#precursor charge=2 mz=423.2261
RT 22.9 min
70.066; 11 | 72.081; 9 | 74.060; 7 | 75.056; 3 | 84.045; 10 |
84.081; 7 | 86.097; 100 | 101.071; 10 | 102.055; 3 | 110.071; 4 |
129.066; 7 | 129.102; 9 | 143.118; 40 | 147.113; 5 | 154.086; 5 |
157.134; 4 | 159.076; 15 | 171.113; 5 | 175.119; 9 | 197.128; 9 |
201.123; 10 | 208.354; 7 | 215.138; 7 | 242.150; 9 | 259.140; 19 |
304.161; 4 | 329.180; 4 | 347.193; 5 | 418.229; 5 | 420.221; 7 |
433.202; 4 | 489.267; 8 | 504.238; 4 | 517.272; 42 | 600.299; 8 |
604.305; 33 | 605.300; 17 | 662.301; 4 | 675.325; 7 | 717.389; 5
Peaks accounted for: 175.119: y(1)+ | 420.221: y(4)+ | 517.272: y(5)+ | 259.140: y(5)++ | 604.305: y(6)+ | 717.389: y(7)+ | 129.066: b(2)+ | 242.150: b(3)+ | 329.180: b(4)+ | 101.071: a(2)+ | 159.076: internal TG | 201.123: internal IS | 70.066: immonium P | 74.060: immonium T | 86.097: immonium L/I
Match: GAISPSTGR, probability 98%
PTMs: none
Elemental formula: C34H60N12O13
Theoretical neutral mass: 844.4403 Da
Mass error: -3.1 ppm
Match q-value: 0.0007
Observed mass: 844.438 Da

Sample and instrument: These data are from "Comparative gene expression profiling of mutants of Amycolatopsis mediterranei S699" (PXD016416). In terms of species, the sample is from Amycolatopsis mediterranei S699. The sample: material: cells. enzyme=trypsin. Mass spectrometer: Q Exactive.